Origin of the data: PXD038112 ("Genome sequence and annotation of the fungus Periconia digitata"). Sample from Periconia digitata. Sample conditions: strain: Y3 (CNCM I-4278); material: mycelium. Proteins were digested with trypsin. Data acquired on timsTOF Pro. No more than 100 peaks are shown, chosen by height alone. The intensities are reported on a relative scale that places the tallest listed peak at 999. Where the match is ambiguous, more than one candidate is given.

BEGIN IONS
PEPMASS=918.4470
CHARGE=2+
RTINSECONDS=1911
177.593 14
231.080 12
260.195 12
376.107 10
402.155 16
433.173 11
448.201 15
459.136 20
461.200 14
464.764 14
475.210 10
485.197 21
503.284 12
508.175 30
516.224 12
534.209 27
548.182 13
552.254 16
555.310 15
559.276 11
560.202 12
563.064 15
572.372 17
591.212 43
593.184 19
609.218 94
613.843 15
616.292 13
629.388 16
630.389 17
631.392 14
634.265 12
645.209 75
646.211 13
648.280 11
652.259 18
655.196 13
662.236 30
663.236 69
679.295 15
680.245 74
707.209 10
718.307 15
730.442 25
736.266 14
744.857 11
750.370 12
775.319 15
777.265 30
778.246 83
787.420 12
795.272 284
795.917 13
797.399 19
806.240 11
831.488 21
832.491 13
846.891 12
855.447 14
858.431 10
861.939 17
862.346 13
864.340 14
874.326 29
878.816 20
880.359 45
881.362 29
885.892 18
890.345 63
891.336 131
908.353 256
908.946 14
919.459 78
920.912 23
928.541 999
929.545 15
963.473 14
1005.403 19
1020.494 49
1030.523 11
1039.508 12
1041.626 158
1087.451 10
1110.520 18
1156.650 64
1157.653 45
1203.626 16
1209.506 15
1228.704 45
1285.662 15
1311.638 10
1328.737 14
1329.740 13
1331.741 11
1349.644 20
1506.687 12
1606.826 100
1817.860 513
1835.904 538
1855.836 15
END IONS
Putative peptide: DNYDTADIPTTGGALALK - near certain, 99%
Modified residues: none
Theoretical neutral mass: 1834.8949 Da
Bond coverage: 11 of 17
Taxon: Periconia digitata
Measured neutral mass: 1834.879 Da
Residues the ladder does not order: D1-N2, Y3-D4, G13-A16, L17-K18
Peak annotations:
260.195 → y2
376.107 → b3-NH3
572.372 → y6
609.218 → b5
629.388 → y7
662.236 → b6-H2O
680.245 → b6
730.442 → y8
777.265 → b7-H2O
778.246 → b7-NH3
795.272 → b7
831.488 → y9
832.491 → y9+i
880.359 → a8
881.362 → a8+i
890.345 → b8-H2O
891.336 → b8-NH3
908.353 → b8
928.541 → y10
929.545 → y10+i
1005.403 → b9
1041.626 → y11
1156.650 → y12
1157.653 → y12+i
1328.737 → y14
1329.740 → y14+i
1606.826 → y16
Looks chimeric with: LGSEVESIGGTPIFEDGK/2 at m/z 917.95, with y4 448.201, y9 963.473, y10 1020.494, y13 1349.644